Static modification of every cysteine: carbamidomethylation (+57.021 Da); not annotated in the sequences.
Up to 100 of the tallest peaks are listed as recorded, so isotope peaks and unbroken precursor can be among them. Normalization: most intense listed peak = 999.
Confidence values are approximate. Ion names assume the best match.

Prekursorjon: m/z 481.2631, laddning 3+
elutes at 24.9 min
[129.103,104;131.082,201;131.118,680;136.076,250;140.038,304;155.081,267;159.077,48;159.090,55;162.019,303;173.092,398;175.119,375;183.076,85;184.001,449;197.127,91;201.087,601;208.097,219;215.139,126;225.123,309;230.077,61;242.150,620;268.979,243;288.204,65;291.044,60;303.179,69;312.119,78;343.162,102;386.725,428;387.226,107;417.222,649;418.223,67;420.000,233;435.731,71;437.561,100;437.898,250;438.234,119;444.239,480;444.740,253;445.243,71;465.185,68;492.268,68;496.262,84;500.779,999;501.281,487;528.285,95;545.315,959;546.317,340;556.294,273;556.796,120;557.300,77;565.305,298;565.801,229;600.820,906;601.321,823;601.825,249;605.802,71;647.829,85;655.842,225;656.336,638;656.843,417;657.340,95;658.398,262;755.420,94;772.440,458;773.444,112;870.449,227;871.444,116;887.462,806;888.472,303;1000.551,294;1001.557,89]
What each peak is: 175.119 is y1 +R; 303.179 is y2 +Q; 417.222 is y3 +N; 545.315 is y4 +K; 658.398 is y5 +I; 772.440 is y6 +N; 386.725 is y6²⁺; 887.462 is y7 +D; 444.239 is y7²⁺; 1000.551 is y8 +I; 500.779 is y8²⁺; 565.305 is y9²⁺ +E; 600.820 is y10²⁺ +A; 242.150 is b2 +LQ; 528.285 is y4-NH3; 755.420 is y6-NH3; 870.449 is y7-NH3; 435.731 is y7-NH3²⁺; 492.268 is y8-NH3²⁺; 556.294 is y9-H2O²⁺; 655.842 is y11-H2O²⁺; 656.336 is y11-NH3²⁺; 225.123 is b2-NH3; 173.092 is int(AE-CO); 183.076 is int(AE-H2O); 201.087 is int(AE); 230.077 is int(DN); 343.162 is int(IDN); 387.226 is y6²⁺ M+1; 418.223 is y3 M+1; 444.740 is y7²⁺ M+1; 445.243 is y7²⁺ M+2; 501.281 is y8²⁺ M+1; 546.317 is y4 M+1; 556.796 is y9-H2O²⁺ M+1; 557.300 is y9-H2O²⁺ M+2; 601.321 is y10²⁺ M+1; 601.825 is y10²⁺ M+2; 656.843 is y11-NH3²⁺ M+1; 657.340 is y11-NH3²⁺ M+2; 773.444 is y6 M+1; 888.472 is y7 M+1; 1001.557 is y8 M+1
Top candidate: LQAEIDNIKNQR
P(correct): 0.99
Lower-ranked matches: none
Mods: none
Chemical formula: C60H104N20O21
Explained intensity: 75%
Backbone bonds with an ion: 10 of 11
Protein match: Keratin, type II cytoskeletal 7 (KRT7, P08729)
Residues: 318-329
Taxon: Homo sapiens
Measured neutral mass: 1440.767 Da

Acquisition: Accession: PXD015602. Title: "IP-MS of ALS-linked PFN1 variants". Taxon: Homo sapiens. The digest was prepared with trypsin. The measurements used Q Exactive as the mass spectrometer and HCD for fragmentation.